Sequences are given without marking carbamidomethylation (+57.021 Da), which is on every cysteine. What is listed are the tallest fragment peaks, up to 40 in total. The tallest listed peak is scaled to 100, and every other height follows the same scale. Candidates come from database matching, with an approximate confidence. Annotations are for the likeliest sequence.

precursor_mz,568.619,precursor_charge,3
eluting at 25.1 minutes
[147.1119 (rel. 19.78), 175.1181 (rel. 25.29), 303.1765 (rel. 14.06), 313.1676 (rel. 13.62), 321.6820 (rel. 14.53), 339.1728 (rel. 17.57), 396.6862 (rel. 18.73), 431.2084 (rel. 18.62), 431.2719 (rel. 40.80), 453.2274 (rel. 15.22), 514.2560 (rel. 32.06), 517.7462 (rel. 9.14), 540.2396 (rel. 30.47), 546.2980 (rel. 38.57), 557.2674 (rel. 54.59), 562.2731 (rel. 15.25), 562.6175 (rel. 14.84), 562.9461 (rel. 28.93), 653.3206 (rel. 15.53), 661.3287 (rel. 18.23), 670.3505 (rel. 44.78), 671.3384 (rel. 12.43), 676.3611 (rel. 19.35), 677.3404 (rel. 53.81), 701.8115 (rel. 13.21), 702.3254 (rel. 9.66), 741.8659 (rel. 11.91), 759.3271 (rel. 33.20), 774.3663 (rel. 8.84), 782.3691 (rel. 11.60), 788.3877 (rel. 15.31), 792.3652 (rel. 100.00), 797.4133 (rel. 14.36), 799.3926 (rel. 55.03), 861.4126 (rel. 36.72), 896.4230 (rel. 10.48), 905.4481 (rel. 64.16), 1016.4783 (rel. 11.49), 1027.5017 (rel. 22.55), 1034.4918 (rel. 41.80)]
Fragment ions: nothing assigned
Ranked matches: no confident match

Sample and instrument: Sample details: organism: Meandrina meandrites; material: coral nubbin (tissue with skeleton). enzyme=trypsin. These spectra were measured on Orbitrap Fusion Lumos.